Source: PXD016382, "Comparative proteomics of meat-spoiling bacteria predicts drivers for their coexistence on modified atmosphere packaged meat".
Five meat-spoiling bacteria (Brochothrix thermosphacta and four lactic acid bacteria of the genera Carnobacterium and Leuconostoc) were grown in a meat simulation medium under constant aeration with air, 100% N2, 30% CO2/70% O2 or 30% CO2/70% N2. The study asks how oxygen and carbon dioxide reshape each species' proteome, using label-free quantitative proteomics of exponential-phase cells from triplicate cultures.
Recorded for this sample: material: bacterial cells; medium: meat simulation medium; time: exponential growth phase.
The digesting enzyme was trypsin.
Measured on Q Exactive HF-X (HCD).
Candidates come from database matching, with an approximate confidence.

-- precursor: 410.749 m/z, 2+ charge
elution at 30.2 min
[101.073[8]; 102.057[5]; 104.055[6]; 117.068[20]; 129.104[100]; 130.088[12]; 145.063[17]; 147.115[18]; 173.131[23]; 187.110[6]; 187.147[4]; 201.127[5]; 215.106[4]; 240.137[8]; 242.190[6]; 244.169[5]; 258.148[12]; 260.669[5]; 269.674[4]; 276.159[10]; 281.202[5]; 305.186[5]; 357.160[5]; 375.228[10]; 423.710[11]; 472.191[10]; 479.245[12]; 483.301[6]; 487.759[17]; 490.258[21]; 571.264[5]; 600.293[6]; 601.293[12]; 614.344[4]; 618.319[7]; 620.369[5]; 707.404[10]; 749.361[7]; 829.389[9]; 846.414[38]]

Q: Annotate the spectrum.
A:
147.115	y1 +K
305.186	y3 +TG
620.369	y6 +TTI
707.404	y7 +S
201.127	b2 +IS
129.104	y1-H2O
130.088	y1-NH3
187.110	y2-NH3
173.131	a2

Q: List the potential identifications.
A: {"ISTTITGK": "high, 98%"}

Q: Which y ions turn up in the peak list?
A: y1, y3, y6 and y7.

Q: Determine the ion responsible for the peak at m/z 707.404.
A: m/z 707.404 is identified as y7, representing the last 7 residues (STTITGK), charge 1+.

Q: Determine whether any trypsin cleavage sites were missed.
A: None present.

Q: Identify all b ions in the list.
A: b2.